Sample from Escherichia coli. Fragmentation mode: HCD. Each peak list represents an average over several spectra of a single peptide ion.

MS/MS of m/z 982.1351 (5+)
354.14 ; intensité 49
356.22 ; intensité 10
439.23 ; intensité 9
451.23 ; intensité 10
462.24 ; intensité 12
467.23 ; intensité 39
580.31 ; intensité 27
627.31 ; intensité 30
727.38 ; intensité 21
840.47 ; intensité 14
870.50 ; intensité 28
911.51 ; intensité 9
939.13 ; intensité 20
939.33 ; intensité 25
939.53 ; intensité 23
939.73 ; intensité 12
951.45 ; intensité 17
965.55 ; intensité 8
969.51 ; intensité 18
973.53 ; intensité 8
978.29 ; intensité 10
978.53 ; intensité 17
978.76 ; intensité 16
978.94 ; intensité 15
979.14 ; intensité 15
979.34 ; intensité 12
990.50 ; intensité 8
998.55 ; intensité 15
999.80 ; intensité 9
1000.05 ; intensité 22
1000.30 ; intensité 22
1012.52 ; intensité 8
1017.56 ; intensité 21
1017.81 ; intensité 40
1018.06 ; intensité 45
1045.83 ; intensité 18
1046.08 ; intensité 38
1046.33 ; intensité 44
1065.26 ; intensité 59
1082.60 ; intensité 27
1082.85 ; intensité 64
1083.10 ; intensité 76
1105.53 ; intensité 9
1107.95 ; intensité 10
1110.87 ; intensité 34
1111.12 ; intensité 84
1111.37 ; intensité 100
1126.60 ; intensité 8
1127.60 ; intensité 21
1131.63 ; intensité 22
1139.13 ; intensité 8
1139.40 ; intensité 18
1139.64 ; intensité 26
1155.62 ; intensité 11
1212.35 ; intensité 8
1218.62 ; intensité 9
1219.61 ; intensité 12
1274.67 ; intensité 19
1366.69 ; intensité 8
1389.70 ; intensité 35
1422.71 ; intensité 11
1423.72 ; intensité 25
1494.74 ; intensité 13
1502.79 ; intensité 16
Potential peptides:
* TDHILFIASGAFQIAKPSDLIPELQGRLPIRVELQALTTSDFER (confidence 90%)
Theoretical neutral mass: 4905.6393 Da | Explained intensity: 27% | Backbone bonds with an ion: 12 of 43 | Organism: Escherichia coli | Order not shown by the fragments: T1-H3, S9-A11, F12-I14, P17-D19, L20-D41, F42-R44
Labelled peaks: 1111.12 is b21-H2O++ | 1065.26 is y28+++ | 354.14 is b3 | 467.23 is b4 | 580.31 is b5 | 1131.63 is y30+++ | 727.38 is b6 | 951.45 is y8-NH3 | 978.53 is p-H2O^5 | 840.47 is b7 | 451.23 is y3 | 1107.95 is y29+++ | 911.51 is b8 | 439.23 is a4 | 1126.60 is b11 | 965.55 is y25+++